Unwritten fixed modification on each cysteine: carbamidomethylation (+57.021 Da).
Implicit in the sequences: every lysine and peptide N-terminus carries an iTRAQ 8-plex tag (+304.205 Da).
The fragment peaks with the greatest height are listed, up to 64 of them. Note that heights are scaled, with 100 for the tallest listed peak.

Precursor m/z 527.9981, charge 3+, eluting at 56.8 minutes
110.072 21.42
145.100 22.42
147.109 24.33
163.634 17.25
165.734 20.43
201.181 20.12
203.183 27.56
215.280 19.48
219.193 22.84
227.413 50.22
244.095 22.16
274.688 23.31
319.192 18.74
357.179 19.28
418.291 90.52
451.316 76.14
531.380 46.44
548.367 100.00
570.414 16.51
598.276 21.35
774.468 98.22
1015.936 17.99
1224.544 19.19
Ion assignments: 451.316 is y1, 548.367 is y2, 274.688 is y2++, 418.291 is b1, 531.380 is b2, 774.468 is b4
Best candidate: LLQDLFPK [99%]
Molecular formula: C61[13C]14H124N16[15N]2O18
Explained intensity: 53%
Backbone bonds with an ion: 5 of 7

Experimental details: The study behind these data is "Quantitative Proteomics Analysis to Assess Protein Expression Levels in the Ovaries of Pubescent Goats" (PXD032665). Sample origin: Capra hircus. Sample conditions: strain: Anhui white goat; material: ovary; itraq mix: prepubertal and pubertal ovaries. Protease used: trypsin. The spectra were recorded on Q Exactive HF.